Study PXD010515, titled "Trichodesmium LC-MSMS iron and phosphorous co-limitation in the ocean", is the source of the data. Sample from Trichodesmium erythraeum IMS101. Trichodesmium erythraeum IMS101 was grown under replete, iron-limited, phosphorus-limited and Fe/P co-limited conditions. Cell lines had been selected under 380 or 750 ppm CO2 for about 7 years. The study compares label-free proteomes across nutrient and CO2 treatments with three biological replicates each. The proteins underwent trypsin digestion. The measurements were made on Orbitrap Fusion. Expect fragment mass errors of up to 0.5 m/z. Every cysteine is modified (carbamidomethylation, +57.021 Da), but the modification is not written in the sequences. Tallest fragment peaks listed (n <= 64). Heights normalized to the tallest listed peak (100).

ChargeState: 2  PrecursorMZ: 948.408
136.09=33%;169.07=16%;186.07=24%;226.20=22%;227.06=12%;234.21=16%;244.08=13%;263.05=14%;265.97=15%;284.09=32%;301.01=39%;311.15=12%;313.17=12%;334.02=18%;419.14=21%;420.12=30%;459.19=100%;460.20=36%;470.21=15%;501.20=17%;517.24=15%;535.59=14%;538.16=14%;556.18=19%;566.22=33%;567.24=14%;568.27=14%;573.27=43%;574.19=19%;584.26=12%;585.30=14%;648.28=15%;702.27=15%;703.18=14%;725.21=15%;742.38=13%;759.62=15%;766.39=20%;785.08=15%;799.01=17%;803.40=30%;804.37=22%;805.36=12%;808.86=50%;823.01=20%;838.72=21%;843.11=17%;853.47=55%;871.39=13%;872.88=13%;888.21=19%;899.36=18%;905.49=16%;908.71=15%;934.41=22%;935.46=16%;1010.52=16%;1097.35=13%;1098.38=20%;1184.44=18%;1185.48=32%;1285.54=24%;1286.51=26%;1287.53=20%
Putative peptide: GQDFYTSYMTENPQSK (prob. 0.99)
Mods: none
Chemical formula: C82H118N20O30S
Cleavages seen: 11 of 15
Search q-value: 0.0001
Measured neutral mass: 1894.801 Da
Ions assigned: {"imm. Y": 136.09, "b2-NH3": 169.07, "b2": 186.07, "y2": 234.21, "b3-NH3": 284.09, "b3": 301.01, "a4": 420.12, "y4": 459.19, "y4 iso1": 460.20, "y5": 573.27, "y5 iso1": 574.19, "y6": 702.27, "y7": 803.40, "y8": 934.41, "y8 iso1": 935.46, "y9": 1097.35, "y10": 1184.44, "y11": 1285.54}